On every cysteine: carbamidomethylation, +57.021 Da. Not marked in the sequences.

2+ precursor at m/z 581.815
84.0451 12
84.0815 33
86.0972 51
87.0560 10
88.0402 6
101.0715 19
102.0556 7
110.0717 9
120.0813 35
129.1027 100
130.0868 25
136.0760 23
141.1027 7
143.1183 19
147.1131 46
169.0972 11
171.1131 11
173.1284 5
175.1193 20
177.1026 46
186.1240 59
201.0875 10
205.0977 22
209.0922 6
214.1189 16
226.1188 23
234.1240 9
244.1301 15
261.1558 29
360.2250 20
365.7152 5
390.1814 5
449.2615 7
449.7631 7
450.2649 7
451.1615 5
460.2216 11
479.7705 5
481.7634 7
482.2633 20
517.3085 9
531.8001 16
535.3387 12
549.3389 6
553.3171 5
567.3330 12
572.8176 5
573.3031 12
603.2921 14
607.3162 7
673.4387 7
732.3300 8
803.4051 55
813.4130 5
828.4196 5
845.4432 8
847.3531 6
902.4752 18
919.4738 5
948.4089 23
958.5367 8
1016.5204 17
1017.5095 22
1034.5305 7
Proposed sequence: GFIDRVDVNK
Estimated probability: 99%
PTMs: none
Bond coverage: 6 of 9
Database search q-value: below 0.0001
Neutral mass: 1161.615 Da
Annotation:
84.0451 12 unknown
84.0815 33 immonium K-NH3
86.0972 51 immonium L/I
87.0560 10 immonium N
88.0402 6 immonium D
101.0715 19 unknown
102.0556 7 unknown
110.0717 9 unknown
120.0813 35 immonium F
129.1027 100 y(1)-H2O
130.0868 25 y(1)-NH3
136.0760 23 unknown
141.1027 7 unknown
143.1183 19 unknown
147.1131 46 y(1)
169.0972 11 unknown
171.1131 11 unknown
173.1284 5 unknown
175.1193 20 unknown
177.1026 46 a(2)
186.1240 59 unknown
201.0875 10 unknown
205.0977 22 b(2)
209.0922 6 unknown
214.1189 16 unknown
226.1188 23 unknown
234.1240 9 unknown
244.1301 15 y(2)-NH3
261.1558 29 y(2)
360.2250 20 y(3)
365.7152 5 y(6)++
390.1814 5 unknown
449.2615 7 unknown
449.7631 7 unknown
450.2649 7 unknown
451.1615 5 unknown
460.2216 11 unknown
479.7705 5 y(8)++
481.7634 7 unknown
482.2633 20 unknown
517.3085 9 unknown
531.8001 16 unknown
535.3387 12 unknown
549.3389 6 unknown
553.3171 5 unknown
567.3330 12 unknown
572.8176 5 unknown
573.3031 12 precursor-NH3++
603.2921 14 unknown
607.3162 7 unknown
673.4387 7 unknown
732.3300 8 unknown
803.4051 55 b(7)
813.4130 5 unknown
828.4196 5 y(7)-NH3
845.4432 8 y(7)
847.3531 6 unknown
902.4752 18 b(8)
919.4738 5 unknown
948.4089 23 unknown
958.5367 8 y(8)
1016.5204 17 b(9)
1017.5095 22 unknown
1034.5305 7 unknown

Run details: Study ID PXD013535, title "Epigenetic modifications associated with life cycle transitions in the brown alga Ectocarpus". Sample origin: Ectocarpus siliculosus. Recorded for this sample: strain: Ec32; material: histones from isolated nuclei; extract: acid-extracted histones, SDS-PAGE gel band, protease digest. The sample was digested using trypsin. Which instrument and fragmentation? Q Exactive HF-X and HCD.